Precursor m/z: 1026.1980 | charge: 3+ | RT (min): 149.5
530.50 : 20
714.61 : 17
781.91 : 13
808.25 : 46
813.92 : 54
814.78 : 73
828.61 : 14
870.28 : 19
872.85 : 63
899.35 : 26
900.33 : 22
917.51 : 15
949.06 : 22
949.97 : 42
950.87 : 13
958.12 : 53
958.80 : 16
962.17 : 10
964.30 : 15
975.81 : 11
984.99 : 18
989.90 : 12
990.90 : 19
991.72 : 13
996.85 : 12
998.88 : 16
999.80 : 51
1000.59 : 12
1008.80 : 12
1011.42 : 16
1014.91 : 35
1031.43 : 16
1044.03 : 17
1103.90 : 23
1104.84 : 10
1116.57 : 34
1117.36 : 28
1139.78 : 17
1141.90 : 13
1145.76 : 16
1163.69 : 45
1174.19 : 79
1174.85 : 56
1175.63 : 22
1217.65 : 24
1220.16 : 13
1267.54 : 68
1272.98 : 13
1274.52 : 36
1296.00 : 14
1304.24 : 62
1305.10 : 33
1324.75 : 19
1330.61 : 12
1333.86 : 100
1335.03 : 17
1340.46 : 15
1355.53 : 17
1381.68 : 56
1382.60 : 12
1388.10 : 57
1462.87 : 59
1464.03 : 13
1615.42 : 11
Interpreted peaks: 530.50 -> y4, 714.61 -> y6, 808.25 -> y14++, 828.61 -> b8-H2O or b16-H2O++, 872.85 -> y15++, 917.51 -> b9, 990.90 -> y8, 991.72 -> y8 M+1, 1031.43 -> y18++, 1044.03 -> b20++, 1103.90 -> y9, 1104.84 -> y9 M+1, 1116.57 -> y20++, 1145.76 -> b11-H2O, 1163.69 -> b11, 1274.52 -> b24++, 1333.86 -> b13, 1335.03 -> b13 M+1, 1388.10 -> b26++, 1462.87 -> b14, 1464.03 -> b14 M+1
Top candidate: [+57.0215]-SGSIELSDAVFGIEPNNSVLFEAINLQR [very low]

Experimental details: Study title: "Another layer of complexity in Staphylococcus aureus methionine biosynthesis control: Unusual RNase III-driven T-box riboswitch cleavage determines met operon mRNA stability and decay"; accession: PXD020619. Species sampled: Staphylococcus aureus subsp. aureus str. Newman. Peptides were generated by digestion with trypsin. Fragmentation by CID. Low-resolution MS/MS; allow 0.5 m/z on fragment masses.